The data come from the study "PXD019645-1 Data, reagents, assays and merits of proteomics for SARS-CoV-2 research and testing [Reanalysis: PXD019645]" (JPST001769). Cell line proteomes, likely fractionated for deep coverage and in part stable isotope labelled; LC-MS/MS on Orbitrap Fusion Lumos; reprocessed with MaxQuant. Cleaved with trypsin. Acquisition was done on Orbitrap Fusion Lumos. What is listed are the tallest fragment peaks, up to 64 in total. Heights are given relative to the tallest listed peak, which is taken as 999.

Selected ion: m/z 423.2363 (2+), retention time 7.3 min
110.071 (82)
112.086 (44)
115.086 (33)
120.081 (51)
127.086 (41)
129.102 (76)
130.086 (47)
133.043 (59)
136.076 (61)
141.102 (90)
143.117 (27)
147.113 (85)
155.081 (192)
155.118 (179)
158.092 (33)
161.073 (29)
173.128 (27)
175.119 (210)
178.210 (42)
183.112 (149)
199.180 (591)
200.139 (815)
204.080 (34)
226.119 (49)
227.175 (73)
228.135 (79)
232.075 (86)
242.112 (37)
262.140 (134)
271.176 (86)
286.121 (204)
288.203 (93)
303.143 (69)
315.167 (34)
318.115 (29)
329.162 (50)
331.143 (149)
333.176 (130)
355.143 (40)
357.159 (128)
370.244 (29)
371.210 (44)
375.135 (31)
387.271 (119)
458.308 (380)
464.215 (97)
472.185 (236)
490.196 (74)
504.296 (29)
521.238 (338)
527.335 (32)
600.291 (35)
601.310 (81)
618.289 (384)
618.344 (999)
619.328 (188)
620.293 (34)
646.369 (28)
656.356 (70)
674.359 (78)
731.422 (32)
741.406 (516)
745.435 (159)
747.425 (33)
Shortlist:
  NIC[+57.0215]AVLR, confident, 99%
Formula: C35H64N12O10S
Intensity explained: 38%
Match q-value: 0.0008
Explained peaks:
110.071 (82) "?"
112.086 (44) "imm R-NH3"
115.086 (33) "?"
120.081 (51) "?"
127.086 (41) "?"
129.102 (76) "?"
130.086 (47) "?"
133.043 (59) "imm C(cam)"
136.076 (61) "?"
141.102 (90) "?"
143.117 (27) "?"
147.113 (85) "?"
155.081 (192) "?"
155.118 (179) "?"
158.092 (33) "y1-NH3"
161.073 (29) "?"
173.128 (27) "?"
175.119 (210) "y1"
178.210 (42) "?"
183.112 (149) "?"
199.180 (591) "?"
200.139 (815) "a2"
204.080 (34) "?"
226.119 (49) "?"
227.175 (73) "?"
228.135 (79) "b2"
232.075 (86) "?"
242.112 (37) "?"
262.140 (134) "?"
271.176 (86) "y2-NH3"
286.121 (204) "?"
288.203 (93) "y2"
303.143 (69) "?"
315.167 (34) "?"
318.115 (29) "?"
329.162 (50) "?"
331.143 (149) "int(C[+57.0215]AV)"
333.176 (130) "?"
355.143 (40) "?"
357.159 (128) "?"
370.244 (29) "y3-NH3"
371.210 (44) "?"
375.135 (31) "?"
387.271 (119) "y3"
458.308 (380) "y4"
464.215 (97) "?"
472.185 (236) "?"
490.196 (74) "?"
504.296 (29) "?"
521.238 (338) "?"
527.335 (32) "?"
600.291 (35) "?"
601.310 (81) "y5-NH3"
618.289 (384) "?"
618.344 (999) "y5"
619.328 (188) "?"
620.293 (34) "?"
646.369 (28) "?"
656.356 (70) "?"
674.359 (78) "?"
731.422 (32) "y6"
741.406 (516) "?"
745.435 (159) "?"
747.425 (33) "?"